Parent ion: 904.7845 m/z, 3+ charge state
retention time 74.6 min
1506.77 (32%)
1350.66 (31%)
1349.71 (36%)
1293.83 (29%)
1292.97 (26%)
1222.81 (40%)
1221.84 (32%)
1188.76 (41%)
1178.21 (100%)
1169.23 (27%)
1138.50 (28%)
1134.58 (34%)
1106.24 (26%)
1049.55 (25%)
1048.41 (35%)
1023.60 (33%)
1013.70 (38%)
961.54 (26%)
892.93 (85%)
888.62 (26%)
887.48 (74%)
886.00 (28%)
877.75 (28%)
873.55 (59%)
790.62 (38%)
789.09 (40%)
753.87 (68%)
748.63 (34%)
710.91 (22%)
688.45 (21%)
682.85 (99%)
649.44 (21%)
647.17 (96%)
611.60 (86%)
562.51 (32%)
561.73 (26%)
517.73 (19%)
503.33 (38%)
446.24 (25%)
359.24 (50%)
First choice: (tmtpro)-AIASGVTFAVAAGN(deam)ESSDAGQGSPSR (confidence 30%)
Measured neutral mass: 2711.332 Da
Peak assignments: y3 = 359.24, y4 = 446.24, y5 = 503.33, y7 = 688.45, y10 = 961.54, y11 = 1048.41, y14 = 1349.71, y25²⁺ = 1169.23, b10 = 1221.84, b11 = 1292.97, y15²⁺ or b13²⁺ = 710.91, y11 M+1 = 1049.55, y14 M+1 = 1350.66

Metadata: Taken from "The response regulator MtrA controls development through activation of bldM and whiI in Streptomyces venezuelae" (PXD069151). Material from Streptomyces venezuelae was analysed. Proteolysis: trypsin. The instrument was Orbitrap Eclipse, and the fragmentation method was CID. Low-resolution MS/MS; allow 0.5 m/z on fragment masses.